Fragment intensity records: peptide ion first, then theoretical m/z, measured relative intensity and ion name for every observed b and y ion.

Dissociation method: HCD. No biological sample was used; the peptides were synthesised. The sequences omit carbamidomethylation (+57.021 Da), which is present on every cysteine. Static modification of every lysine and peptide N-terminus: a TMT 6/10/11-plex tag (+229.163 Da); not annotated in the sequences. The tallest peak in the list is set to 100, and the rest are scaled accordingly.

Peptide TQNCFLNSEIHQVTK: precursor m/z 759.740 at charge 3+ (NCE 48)
m/z 331.218 intensité 45.0 [b1]
m/z 376.276 intensité 81.0 [y1]
m/z 421.258 intensité 3.0 [y5(2+)]
m/z 459.276 intensité 57.0 [b2]
m/z 477.323 intensité 100.0 [y2]
m/z 573.319 intensité 70.0 [b3]
m/z 576.392 intensité 66.0 [y3]
m/z 704.450 intensité 31.0 [y4]
m/z 733.350 intensité 92.0 [b4]
m/z 841.509 intensité 8.0 [y5]
m/z 880.418 intensité 60.0 [b5]
m/z 993.503 intensité 20.0 [b6]
m/z 1107.545 intensité 15.0 [b7]
m/z 1194.578 intensité 5.0 [b8]
m/z 1323.620 intensité 9.0 [b9]

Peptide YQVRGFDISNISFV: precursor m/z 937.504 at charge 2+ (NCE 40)
m/z 265.155 intensité 13.0 [y2]
m/z 393.234 intensité 12.0 [b1]
m/z 521.292 intensité 19.0 [b2]
m/z 548.293 intensité 100.0 [b7(2+)]
m/z 604.835 intensité 5.0 [b8(2+)]
m/z 620.361 intensité 12.0 [b3]
m/z 648.351 intensité 18.0 [b9(2+)]
m/z 705.372 intensité 72.0 [b10(2+)]
m/z 761.914 intensité 7.0 [b11(2+)]
m/z 776.462 intensité 4.0 [b4]
m/z 805.430 intensité 6.0 [b12(2+)]
m/z 980.552 intensité 2.0 [b6]
m/z 1095.578 intensité 27.0 [b7]
m/z 1254.648 intensité 2.0 [y11]
m/z 1295.695 intensité 3.0 [b9]
m/z 1409.737 intensité 17.0 [b10]

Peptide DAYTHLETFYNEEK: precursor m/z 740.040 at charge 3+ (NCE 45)
m/z 345.197 intensité 58.0 [b1]
m/z 376.276 intensité 43.0 [y1]
m/z 409.206 intensité 52.0 [b5(2+)]
m/z 416.234 intensité 75.0 [b2]
m/z 465.748 intensité 8.0 [b6(2+)]
m/z 505.318 intensité 18.0 [y2]
m/z 530.269 intensité 9.0 [b7(2+)]
m/z 579.298 intensité 90.0 [b3]
m/z 580.295 intensité 17.0 [y7(2+)]
m/z 634.361 intensité 10.0 [y3]
m/z 680.345 intensité 100.0 [b4]
m/z 748.404 intensité 10.0 [y4]
m/z 817.404 intensité 10.0 [b5]
m/z 911.467 intensité 4.0 [y5]
m/z 1058.536 intensité 1.0 [y6]
m/z 1059.531 intensité 2.0 [b7]

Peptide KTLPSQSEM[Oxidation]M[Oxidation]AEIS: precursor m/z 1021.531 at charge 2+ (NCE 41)
m/z 106.050 intensité 1.0 [y1]
m/z 219.134 intensité 2.0 [y2]
m/z 587.428 intensité 45.0 [b1]
m/z 600.871 intensité 47.0 [b7(2+)]
m/z 665.393 intensité 100.0 [b8(2+)]
m/z 688.476 intensité 41.0 [b2]
m/z 738.910 intensité 20.0 [b9(2+)]
m/z 801.560 intensité 51.0 [b3]
m/z 898.613 intensité 2.0 [b4]
m/z 985.645 intensité 9.0 [b5]
m/z 1113.703 intensité 12.0 [b6]
m/z 1200.735 intensité 4.0 [b7]
m/z 1329.778 intensité 8.0 [b8]

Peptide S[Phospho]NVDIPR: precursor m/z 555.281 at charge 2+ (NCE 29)
m/z 175.119 intensité 12.0 [y1]
m/z 272.172 intensité 29.0 [y2]
m/z 385.256 intensité 100.0 [y3]
m/z 397.169 intensité 9.0 [b1]
m/z 500.283 intensité 9.0 [y4]
m/z 511.211 intensité 2.0 [b2]
m/z 599.351 intensité 2.0 [y5]
m/z 610.280 intensité 6.0 [b3]
m/z 713.394 intensité 7.0 [y6]
m/z 725.307 intensité 44.0 [b4]
m/z 838.391 intensité 14.0 [b5]

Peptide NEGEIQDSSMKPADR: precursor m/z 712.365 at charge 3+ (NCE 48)
m/z 175.119 intensité 100.0 [y1]
m/z 290.146 intensité 8.0 [y2]
m/z 344.213 intensité 41.0 [b1]
m/z 361.183 intensité 4.0 [y3]
m/z 458.236 intensité 37.0 [y4]
m/z 473.256 intensité 36.0 [b2]
m/z 517.287 intensité 2.0 [y7(2+)]
m/z 530.277 intensité 39.0 [b3]
m/z 560.803 intensité 3.0 [y8(2+)]
m/z 659.320 intensité 71.0 [b4]
m/z 772.404 intensité 13.0 [b5]
m/z 815.494 intensité 2.0 [y5]
m/z 900.462 intensité 2.0 [b6]
m/z 1015.489 intensité 5.0 [b7]
m/z 1120.598 intensité 4.0 [y8]
m/z 1189.553 intensité 2.0 [b9]
m/z 1235.625 intensité 2.0 [y9]

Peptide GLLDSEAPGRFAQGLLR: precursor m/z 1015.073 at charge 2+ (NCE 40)
m/z 175.119 intensité 100.0 [y1]
m/z 287.192 intensité 50.0 [b1]
m/z 288.203 intensité 6.0 [y2]
m/z 400.276 intensité 58.0 [b2]
m/z 401.287 intensité 7.0 [y3]
m/z 458.309 intensité 5.0 [y4]
m/z 513.360 intensité 26.0 [b3]
m/z 586.367 intensité 7.0 [y5]
m/z 593.346 intensité 34.0 [y11(2+)]
m/z 613.341 intensité 5.0 [b10(2+)]
m/z 628.387 intensité 100.0 [b4]
m/z 657.404 intensité 15.0 [y6]
m/z 701.383 intensité 84.0 [y13(2+)]
m/z 715.419 intensité 21.0 [b5]
m/z 758.897 intensité 5.0 [y14(2+)]
m/z 786.423 intensité 5.0 [b13(2+)]
m/z 804.473 intensité 27.0 [y7]
m/z 814.933 intensité 9.0 [b14(2+)]
m/z 815.439 intensité 9.0 [y15(2+)]
m/z 844.461 intensité 55.0 [b6]
m/z 871.475 intensité 16.0 [b15(2+)]
m/z 871.981 intensité 6.0 [y16(2+)]
m/z 915.498 intensité 51.0 [b7]
m/z 928.017 intensité 7.0 [b16(2+)]
m/z 1069.573 intensité 7.0 [b9]
m/z 1114.648 intensité 15.0 [y10]
m/z 1185.685 intensité 9.0 [y11]
m/z 1225.674 intensité 6.0 [b10]
m/z 1401.760 intensité 10.0 [y13]

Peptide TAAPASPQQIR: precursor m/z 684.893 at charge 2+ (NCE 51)
m/z 175.119 intensité 52.0 [y1]
m/z 288.203 intensité 10.0 [y2]
m/z 331.218 intensité 73.0 [b1]
m/z 402.255 intensité 79.0 [b2]
m/z 416.262 intensité 6.0 [y3]
m/z 473.292 intensité 100.0 [b3]
m/z 544.320 intensité 2.0 [y4]
m/z 570.345 intensité 8.0 [b4]
m/z 641.382 intensité 39.0 [b5]
m/z 728.414 intensité 20.0 [b6]
m/z 799.442 intensité 3.0 [y7]
m/z 896.495 intensité 7.0 [y8]
m/z 967.532 intensité 2.0 [y9]
m/z 1038.569 intensité 2.0 [y10]

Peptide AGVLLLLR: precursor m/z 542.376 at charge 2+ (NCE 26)
m/z 175.119 intensité 100.0 [y1]
m/z 288.203 intensité 5.0 [y2]
m/z 301.207 intensité 22.0 [b1]
m/z 457.297 intensité 20.0 [b3]
m/z 514.371 intensité 4.0 [y4]
m/z 570.381 intensité 20.0 [b4]
m/z 627.455 intensité 12.0 [y5]
m/z 683.465 intensité 50.0 [b5]
m/z 726.524 intensité 4.0 [y6]
m/z 783.545 intensité 23.0 [y7]
m/z 796.549 intensité 77.0 [b6]
m/z 909.633 intensité 59.0 [b7]